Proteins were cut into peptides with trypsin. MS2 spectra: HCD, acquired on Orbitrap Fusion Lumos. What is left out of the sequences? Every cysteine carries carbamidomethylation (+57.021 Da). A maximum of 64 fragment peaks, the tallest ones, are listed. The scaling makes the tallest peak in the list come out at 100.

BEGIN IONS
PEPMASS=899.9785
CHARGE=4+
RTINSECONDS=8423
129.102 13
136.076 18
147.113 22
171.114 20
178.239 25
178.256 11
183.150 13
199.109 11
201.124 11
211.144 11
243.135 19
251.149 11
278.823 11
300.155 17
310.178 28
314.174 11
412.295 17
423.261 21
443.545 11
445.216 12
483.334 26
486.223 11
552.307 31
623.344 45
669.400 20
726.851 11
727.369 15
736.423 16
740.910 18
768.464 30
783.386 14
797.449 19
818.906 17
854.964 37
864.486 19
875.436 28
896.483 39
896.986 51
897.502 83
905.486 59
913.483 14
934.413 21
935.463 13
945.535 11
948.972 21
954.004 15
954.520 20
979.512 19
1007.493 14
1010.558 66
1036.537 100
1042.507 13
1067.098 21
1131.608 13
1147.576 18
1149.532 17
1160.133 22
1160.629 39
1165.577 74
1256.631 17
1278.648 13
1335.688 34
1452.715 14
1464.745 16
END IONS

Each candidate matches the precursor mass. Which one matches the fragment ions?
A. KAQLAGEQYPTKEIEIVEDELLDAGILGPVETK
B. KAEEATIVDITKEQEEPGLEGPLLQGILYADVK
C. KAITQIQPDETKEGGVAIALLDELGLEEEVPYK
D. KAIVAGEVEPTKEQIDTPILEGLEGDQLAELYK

It is D, KAIVAGEVEPTKEQIDTPILEGLEGDQLAELYK. Totals of matched b and y ions: 1 for A, 1 for B, 3 for C and 27 for D.

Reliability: 99%
Fragment annotation:
129.102  y_1-H2O
136.076  Y immonium
147.113  y_1
171.114  int. VA
183.150  int. PI-CO
199.109  int. PT
211.144  int. PI
243.135  int. LE
300.155  int. LEG
310.178  y_2
314.174  int. LAE
412.295  b_4
423.261  y_3
483.334  b_5
486.223  int. EQID
552.307  y_4
623.344  y_5
669.400  b_7
736.423  y_6
740.910  b_14^2
768.464  b_8
797.449  b_15^2
854.964  b_16^2
864.486  y_7
896.483  b_17-H2O^2
896.986  b_17-NH3^2
897.502  b_9
905.486  b_17^2
954.004  b_18^2
979.512  y_8
1010.558  b_19^2
1036.537  y_9
1067.098  b_20^2
1131.608  b_21^2
1147.576  y_10-H2O
1160.133  b_22^2
1160.629  b_22^2 isotope
1165.577  y_10
1278.648  y_11
1335.688  y_12
1464.745  y_13